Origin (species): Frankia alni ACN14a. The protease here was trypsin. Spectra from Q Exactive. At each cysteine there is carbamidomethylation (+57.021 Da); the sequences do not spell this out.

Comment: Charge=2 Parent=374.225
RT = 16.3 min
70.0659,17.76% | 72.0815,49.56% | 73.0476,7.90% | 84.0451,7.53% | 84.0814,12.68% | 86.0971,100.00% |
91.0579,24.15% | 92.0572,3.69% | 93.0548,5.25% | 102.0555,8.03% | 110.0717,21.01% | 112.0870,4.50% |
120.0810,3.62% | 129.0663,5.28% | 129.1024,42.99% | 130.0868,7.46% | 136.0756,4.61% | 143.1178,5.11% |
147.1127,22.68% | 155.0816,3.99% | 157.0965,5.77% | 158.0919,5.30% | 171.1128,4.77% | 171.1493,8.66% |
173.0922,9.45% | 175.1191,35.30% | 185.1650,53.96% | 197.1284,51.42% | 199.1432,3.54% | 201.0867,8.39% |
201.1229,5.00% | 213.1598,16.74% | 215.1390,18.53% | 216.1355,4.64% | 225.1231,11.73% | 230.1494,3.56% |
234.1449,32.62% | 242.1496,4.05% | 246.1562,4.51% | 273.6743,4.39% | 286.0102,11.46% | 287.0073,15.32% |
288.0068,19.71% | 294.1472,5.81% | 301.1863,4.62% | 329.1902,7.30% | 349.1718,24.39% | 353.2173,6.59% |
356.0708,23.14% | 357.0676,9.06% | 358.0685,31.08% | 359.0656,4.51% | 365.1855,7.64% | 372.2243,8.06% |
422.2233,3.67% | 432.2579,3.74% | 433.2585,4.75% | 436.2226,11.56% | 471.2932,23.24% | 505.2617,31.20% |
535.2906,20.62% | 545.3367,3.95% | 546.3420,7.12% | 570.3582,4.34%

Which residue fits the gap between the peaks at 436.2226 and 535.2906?
Subtraction gives 99.0680, which matches the residue mass of valine (V) (99.0684).

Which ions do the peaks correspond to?
147.1127 (y1 +K), 294.1472 (y2 +M(ox)), 365.1855 (y3 +A), 436.2226 (y4 +A), 535.2906 (y5 +V), 213.1598 (b2 +IV), 129.1024 (y1-H2O), 130.0868 (y1-NH3), 230.1494 (y2-CH4SO), 301.1863 (y3-CH4SO), 372.2243 (y4-CH4SO), 471.2932 (y5-CH4SO), 570.3582 (y6-CH4SO), 185.1650 (a2), 242.1496 (int VAA), 72.0815 (Imm-V), 84.0814 (Imm-K-NH3), 86.0971 (Imm-L/I)

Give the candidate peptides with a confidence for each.
IVVAAM(ox)K, 99%

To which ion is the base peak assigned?
At m/z 86.0971: Imm-L/I, corresponding to the immonium ion of leucine or isoleucine.